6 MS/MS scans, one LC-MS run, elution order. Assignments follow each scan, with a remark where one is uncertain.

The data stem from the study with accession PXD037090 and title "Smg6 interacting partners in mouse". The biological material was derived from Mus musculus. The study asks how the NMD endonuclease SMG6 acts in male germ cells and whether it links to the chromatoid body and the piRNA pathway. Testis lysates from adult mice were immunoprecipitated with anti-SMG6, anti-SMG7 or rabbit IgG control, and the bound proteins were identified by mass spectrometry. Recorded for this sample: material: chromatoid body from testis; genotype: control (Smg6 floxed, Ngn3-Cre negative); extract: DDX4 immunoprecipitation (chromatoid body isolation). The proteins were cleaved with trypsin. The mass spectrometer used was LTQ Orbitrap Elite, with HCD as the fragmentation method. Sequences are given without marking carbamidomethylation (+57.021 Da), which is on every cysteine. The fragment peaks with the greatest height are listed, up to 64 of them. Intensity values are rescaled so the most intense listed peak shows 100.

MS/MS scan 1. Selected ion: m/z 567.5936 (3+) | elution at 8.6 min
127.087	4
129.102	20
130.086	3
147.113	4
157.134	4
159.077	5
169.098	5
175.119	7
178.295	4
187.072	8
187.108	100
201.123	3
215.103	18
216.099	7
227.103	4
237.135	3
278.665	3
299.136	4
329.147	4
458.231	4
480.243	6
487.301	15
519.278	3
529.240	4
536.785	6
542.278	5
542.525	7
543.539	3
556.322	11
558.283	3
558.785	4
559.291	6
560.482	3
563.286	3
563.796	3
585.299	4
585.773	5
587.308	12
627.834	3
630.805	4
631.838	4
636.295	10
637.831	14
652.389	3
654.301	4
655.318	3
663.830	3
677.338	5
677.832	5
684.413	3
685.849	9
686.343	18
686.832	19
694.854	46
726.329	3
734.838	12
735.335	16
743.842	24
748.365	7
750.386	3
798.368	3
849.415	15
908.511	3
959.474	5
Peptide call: DVNTTICDKS(ph)PSRK (secure, 98%)
Matched peaks: y1+ +K at 147.113; y4+ +PSR at 487.301; y5+ +S(ph) at 654.301; y9++ at 585.773; y10++ +T at 636.295; y12++ +NT at 743.842; b2+ +DV at 215.103; b3+ +N at 329.147; y1-H2O+ at 129.102; y1-NH3+ at 130.086; y5-H3PO4+ at 556.322; y5-H3PO4++ at 278.665; y6-H3PO4+ at 684.413; y8-H3PO4+ at 959.474; y8-H3PO4++ at 480.243; y9-H3PO4++ at 536.785; y10-H3PO4++ at 587.308; y11-H3PO4++ at 637.831; y12-H3PO4++ at 694.854; y12-H2O++ at 734.838; y12-NH3++ at 735.335; a2+ at 187.108; int. NT at 216.099

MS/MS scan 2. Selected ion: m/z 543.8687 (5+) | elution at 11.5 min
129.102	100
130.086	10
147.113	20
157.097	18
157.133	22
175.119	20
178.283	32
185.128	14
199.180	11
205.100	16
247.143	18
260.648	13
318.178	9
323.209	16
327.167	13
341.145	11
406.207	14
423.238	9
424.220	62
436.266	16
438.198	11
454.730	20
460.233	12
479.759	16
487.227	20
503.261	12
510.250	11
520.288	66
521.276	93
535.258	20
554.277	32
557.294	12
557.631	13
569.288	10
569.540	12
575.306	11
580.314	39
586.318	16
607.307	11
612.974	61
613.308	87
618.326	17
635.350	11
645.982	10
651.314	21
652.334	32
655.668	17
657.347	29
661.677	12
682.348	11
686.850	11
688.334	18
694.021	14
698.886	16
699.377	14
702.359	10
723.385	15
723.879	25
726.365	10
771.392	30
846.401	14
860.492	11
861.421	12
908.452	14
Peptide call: ESKPPPQDPLRS(ph)PVAQHNHPTFR (favoured, 65%); ES(ph)KPPPQDPLRSPVAQHNHPTFR (outside chance, 25%)
Matched peaks, taking the likeliest candidate: y1+ +R at 175.119; y3+ +TF at 423.238; y4+ +P at 520.288; y4++ at 260.648; y5+ +H at 657.347; y6+ +N at 771.392; y7+ +H at 908.452; y7++ at 454.730; y9++ +AQ at 554.277; y11++ +PV at 652.334; y15+++ at 612.974; y16+++ +D at 651.314; y3-NH3+ at 406.207; y4-NH3+ at 503.261; y8-NH3++ at 510.250; y12-H3PO4++ at 686.850; b3-H2O+ at 327.167; b4-H2O+ at 424.220; b5-H2O+ at 521.276; b6-H2O+ at 618.326; b8-H2O+ at 861.421; int. KPP at 323.209; int. PQD at 341.145; int. PPQD at 438.198; y15+++ isotope at 613.308

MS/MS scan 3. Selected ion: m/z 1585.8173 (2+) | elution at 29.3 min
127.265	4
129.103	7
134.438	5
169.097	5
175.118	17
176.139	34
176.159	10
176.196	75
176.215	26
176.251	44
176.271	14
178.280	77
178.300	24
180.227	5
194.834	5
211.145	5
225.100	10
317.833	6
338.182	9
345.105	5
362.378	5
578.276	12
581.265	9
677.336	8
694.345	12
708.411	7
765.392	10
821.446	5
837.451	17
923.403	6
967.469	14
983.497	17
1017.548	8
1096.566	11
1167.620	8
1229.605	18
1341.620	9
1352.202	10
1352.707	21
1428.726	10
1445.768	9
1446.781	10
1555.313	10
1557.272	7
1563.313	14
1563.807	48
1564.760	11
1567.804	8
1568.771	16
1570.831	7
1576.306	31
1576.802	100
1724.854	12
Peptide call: SHIENIAAFLASQNEVPATPLEELTYRR selected as M+1 (probable, 90%)
Matched peaks: y1+ +R at 175.118; y5+ at 708.411; y6+ +E at 837.451; y12+ at 1445.768; y24++ at 1352.202; b2+ +SH at 225.100; b3+ +I at 338.182; b5+ +EN at 581.265; b6+ +I at 694.345; b7+ +A at 765.392; b9+ +AF at 983.497; b10+ +L at 1096.566; b11+ +A at 1167.620; b16+ at 1724.854; y12-NH3+ at 1428.726; b6-NH3+ at 677.336; precursor-H2O++ at 1576.306; precursor-NH3++ at 1576.802; y24++ isotope at 1352.707; y12+ isotope at 1446.781

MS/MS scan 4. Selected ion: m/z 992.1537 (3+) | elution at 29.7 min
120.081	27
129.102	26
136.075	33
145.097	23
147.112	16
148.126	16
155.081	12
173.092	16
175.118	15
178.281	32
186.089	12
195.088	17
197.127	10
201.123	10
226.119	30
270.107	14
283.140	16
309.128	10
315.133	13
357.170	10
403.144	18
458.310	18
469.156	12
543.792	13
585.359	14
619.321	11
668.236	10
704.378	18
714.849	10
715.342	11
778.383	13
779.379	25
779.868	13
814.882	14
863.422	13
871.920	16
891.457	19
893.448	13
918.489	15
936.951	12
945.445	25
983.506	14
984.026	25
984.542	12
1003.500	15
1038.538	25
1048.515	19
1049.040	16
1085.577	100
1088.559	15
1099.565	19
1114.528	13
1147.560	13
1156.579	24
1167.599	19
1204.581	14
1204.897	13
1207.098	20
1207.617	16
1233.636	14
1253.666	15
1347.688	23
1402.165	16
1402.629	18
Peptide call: GHNCPKPVLN(deam)FYEANFPANVMDVIAR (favoured, 80%)
Matched peaks: y1+ +R at 175.118; y4+ +VIA at 458.310; y6+ +MD at 704.378; y10+ at 1085.577; y22++ at 1253.666; b2+ +GH at 195.088; b3+ +N at 309.128; b4+ +C at 469.156; b9+ at 1003.500; b12++ +N(deam)FY at 714.849; b14++ +EA at 814.882; b16++ +NF at 945.445; int. PAN at 283.140; int. EAN at 315.133; imm. F at 120.081; imm. Y at 136.075

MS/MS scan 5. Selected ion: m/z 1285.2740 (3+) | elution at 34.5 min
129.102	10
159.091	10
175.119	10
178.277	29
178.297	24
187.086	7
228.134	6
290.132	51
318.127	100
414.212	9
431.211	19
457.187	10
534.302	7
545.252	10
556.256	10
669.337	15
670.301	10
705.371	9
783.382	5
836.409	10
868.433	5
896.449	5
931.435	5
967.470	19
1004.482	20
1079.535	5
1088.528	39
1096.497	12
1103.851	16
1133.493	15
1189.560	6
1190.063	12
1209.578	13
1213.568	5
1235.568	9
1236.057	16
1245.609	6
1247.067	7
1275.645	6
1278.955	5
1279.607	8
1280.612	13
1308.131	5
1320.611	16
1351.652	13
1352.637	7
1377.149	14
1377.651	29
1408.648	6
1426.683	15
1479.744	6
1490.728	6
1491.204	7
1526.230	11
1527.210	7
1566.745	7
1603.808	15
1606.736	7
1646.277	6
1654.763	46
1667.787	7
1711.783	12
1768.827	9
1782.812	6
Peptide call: MWINPCAQVIFDSDPAPKDTSGAAALEMMSQAMIR selected as M+1 (secure, 99%)
Matched peaks: y1+ +R at 175.119; y6+ at 705.371; y7+ +M at 836.409; y9+ +EM at 1096.497; y10+ +L at 1209.578; y11+ +A at 1280.612; y12+ +A at 1351.652; y15+ +SGA at 1566.745; y16+ +T at 1667.787; y17+ +D at 1782.812; y19++ +PK at 1004.482; y21++ +PA at 1088.528; y23++ +SD at 1189.560; y24++ +D at 1247.067; y25++ +F at 1320.611; y26++ +I at 1377.149; y27++ +V at 1426.683; y28++ +Q at 1490.728; y29++ +A at 1526.230; y31++ +PC at 1654.763; y32++ +N at 1711.783; b2+ +MW at 318.127; b3+ +I at 431.211; b4+ +N at 545.252; y21-H2O++ at 1079.535; y31-NH3++ at 1646.277; a2+ at 290.132; int. IN at 228.134; int. WIN at 414.212; int. PCAQ at 457.187; int. PCAQV at 556.256; int. PCAQVI at 669.337; imm. W at 159.091; y23++ isotope at 1190.063; y26++ isotope at 1377.651

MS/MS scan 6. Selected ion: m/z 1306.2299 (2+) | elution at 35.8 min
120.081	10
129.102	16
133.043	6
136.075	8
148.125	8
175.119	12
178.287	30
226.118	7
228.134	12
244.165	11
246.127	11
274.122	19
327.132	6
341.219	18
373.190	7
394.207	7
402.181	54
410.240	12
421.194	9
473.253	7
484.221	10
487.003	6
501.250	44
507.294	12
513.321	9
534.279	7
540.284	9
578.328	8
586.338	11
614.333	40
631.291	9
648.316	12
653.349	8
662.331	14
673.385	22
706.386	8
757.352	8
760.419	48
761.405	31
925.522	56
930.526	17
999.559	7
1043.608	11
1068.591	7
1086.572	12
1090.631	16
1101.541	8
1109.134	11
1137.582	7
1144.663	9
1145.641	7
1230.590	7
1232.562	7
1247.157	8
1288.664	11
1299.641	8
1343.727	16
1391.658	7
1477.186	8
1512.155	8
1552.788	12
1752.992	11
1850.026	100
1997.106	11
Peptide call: CLQVLFPPAQIAQTLGISPTQLSK selected as M+1 (probable, 90%)
Matched peaks: y6+ at 673.385; y7+ +S at 760.419; y9+ +GI at 930.526; y10+ +L at 1043.608; y11+ +T at 1144.663; y17+ at 1752.992; y18+ +P at 1850.026; y18++ at 925.522; y19+ +F at 1997.106; b2+ +CL at 274.122; b3+ +Q at 402.181; b4+ +V at 501.250; b5+ +L at 614.333; b6+ +F at 761.405; y1-H2O+ at 129.102; b4-NH3+ at 484.221; b10-NH3+ at 1137.582; a1+ at 133.043; a2+ at 246.127; a4+ at 473.253; a5+ at 586.338; int. QV at 228.134; int. LQV at 341.219; int. PPAQ at 394.207; int. PAQI at 410.240; int. PPAQI at 507.294; int. PPAQIA at 578.328; imm. F at 120.081